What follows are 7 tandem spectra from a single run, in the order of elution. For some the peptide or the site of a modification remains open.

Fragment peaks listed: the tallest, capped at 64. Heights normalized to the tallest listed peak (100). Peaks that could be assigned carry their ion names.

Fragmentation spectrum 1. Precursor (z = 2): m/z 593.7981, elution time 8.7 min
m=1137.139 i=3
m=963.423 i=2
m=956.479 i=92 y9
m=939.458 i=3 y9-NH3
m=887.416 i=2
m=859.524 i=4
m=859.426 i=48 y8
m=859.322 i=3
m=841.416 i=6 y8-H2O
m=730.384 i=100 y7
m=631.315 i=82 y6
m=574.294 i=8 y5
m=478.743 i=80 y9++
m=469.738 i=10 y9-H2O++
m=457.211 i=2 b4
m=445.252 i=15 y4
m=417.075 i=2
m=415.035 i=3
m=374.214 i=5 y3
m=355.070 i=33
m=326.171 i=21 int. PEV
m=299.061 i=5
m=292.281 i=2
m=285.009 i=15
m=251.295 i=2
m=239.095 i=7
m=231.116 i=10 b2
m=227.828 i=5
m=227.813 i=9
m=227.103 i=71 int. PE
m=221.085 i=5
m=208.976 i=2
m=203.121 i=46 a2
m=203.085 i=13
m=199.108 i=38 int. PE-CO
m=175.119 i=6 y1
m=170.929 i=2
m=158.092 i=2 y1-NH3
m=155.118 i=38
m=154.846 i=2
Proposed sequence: VMPEVGEAQAR [99%]
Modified residues: none
Stretches of unproven order: V1-M2, Q9-A10

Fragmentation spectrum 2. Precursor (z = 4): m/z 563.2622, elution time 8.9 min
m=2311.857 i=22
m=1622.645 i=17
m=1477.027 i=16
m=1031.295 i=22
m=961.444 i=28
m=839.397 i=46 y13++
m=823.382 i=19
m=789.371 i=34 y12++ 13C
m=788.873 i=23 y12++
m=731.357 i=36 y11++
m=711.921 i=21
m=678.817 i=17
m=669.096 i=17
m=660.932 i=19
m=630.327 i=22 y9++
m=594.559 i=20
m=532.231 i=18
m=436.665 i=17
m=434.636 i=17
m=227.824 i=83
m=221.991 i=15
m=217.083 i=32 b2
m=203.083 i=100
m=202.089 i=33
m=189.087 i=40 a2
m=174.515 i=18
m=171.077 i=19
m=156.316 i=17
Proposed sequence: SEIENTDSDWDREKLQER [90%]
Modified residues: none
Stretches of unproven order: S1-E2, I3-N5, S8-D9, W10-R18

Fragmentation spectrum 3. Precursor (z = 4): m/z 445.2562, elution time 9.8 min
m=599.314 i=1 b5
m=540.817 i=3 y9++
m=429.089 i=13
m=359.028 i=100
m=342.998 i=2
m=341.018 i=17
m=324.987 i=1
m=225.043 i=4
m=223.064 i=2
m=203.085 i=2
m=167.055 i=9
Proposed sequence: RIEEAVALRDHLLSR [60%]

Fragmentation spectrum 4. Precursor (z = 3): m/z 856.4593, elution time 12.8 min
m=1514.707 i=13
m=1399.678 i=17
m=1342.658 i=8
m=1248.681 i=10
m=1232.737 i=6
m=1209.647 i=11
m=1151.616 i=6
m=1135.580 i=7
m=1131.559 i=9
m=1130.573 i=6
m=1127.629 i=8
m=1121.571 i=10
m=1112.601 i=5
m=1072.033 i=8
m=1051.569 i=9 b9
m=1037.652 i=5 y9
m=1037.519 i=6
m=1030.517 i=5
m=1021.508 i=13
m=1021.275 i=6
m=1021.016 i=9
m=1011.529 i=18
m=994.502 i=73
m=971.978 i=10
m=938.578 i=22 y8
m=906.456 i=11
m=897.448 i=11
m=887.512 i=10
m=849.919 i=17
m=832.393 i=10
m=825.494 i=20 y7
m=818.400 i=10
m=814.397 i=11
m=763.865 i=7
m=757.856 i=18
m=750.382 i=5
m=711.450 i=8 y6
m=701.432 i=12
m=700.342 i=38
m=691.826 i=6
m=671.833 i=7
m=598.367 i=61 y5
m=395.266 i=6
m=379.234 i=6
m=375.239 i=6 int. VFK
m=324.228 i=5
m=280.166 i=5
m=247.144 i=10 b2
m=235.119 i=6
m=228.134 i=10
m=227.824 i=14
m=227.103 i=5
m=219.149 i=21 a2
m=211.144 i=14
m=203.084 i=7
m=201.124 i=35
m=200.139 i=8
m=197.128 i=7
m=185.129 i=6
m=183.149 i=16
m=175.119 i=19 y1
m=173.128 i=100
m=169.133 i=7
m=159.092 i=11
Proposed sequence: FVGVFKPEFYNDSVLNIPVINR [90%]
Modified residues: none
Stretches of unproven order: F1-V2, G3-F9, Y10-S13, P18-N21

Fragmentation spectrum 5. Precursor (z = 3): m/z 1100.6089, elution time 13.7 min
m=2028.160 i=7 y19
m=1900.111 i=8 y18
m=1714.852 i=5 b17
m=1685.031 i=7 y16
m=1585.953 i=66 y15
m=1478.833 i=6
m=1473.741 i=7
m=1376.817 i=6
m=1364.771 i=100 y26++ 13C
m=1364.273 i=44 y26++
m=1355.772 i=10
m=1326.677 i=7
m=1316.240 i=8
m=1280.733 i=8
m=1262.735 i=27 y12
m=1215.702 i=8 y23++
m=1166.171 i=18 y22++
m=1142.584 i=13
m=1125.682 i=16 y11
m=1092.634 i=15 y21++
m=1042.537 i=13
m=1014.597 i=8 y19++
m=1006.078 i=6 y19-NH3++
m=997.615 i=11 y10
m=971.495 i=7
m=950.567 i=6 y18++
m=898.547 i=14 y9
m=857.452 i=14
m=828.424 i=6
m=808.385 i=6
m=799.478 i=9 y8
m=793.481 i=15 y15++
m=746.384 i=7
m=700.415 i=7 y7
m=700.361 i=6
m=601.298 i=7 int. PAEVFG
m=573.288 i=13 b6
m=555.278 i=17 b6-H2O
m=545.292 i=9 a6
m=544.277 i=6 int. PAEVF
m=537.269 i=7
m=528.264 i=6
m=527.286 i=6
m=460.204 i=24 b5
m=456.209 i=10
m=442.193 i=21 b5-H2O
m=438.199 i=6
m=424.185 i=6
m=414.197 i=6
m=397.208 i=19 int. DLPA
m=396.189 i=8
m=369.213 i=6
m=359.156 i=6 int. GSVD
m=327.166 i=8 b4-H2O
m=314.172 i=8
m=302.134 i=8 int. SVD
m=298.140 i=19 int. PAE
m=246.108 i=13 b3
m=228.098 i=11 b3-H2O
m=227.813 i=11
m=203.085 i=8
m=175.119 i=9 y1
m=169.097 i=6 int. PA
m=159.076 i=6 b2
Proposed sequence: TGSVDLPAEVFGVQTNVPLIHQVVVAQLAAAR [99%]
Modified residues: none
Stretches of unproven order: T1-G2, V4-D5, P7-E9, G12-V13, T15-N16, P18-I20, A26-A31

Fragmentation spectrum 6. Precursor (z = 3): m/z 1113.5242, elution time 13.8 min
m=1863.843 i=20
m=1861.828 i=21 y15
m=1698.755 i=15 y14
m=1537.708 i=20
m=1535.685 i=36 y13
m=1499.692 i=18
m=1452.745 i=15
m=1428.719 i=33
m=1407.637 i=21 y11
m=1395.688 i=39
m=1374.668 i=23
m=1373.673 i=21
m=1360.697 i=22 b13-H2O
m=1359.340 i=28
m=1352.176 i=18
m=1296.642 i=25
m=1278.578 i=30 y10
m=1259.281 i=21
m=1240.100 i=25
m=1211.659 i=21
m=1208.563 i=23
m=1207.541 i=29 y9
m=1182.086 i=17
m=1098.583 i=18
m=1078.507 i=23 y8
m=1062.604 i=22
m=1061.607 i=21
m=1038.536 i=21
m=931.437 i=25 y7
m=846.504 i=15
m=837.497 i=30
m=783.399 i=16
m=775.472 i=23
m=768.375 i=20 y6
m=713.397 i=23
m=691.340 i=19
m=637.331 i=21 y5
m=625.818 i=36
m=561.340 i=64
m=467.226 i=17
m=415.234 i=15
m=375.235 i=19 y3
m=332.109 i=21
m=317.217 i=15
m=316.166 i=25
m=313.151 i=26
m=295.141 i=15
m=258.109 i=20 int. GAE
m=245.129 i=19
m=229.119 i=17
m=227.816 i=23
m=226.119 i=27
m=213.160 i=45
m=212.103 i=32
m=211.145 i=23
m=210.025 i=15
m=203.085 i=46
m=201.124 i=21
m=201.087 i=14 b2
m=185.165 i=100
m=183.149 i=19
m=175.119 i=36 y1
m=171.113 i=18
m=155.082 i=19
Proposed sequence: AEKYLQSTGIADTVYYGAEAEFYMFDSIR [90%]
Modified residues: none
Stretches of unproven order: A1-E2, K3-V14, G17-A18, F25-D26, S27-I28

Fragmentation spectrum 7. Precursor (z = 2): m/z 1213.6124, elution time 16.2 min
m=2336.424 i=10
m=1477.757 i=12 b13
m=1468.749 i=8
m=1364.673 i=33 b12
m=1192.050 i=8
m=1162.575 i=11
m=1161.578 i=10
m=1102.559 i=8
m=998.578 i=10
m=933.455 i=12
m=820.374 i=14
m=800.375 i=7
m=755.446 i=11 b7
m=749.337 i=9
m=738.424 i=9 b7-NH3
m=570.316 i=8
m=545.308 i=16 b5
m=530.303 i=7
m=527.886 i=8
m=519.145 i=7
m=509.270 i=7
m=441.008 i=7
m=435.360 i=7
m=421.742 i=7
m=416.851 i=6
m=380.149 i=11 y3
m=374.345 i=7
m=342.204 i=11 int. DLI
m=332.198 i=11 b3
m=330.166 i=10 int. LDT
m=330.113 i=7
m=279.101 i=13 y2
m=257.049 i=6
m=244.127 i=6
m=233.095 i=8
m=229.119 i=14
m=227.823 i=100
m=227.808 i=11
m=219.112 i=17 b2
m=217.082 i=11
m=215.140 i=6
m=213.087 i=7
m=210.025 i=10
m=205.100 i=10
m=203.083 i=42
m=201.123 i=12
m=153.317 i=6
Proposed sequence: FAIVNPLTTYEDLIDILDTME [90%]
Modified residues: none
Stretches of unproven order: F1-A2, V4-N5, P6-L7, T8-D12, I14-D18, M20-E21

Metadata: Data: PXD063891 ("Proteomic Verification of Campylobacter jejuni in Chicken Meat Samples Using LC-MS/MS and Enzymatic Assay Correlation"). Bacterial colonies isolated from retail chicken meat, screened with a chromogenic hippuricase assay for Campylobacter jejuni, were analysed by shotgun proteomics to verify species identity. Isolates with both positive and negative enzymatic results were included. Recorded for this sample: material: bacterial colonies isolated from retail chicken meat; medium: selective agar, microaerobic, 37 °C; extract: whole-cell lysate, in-gel trypsin digest. The proteins had been digested by trypsin. Note that the instrument was Orbitrap Exploris 240.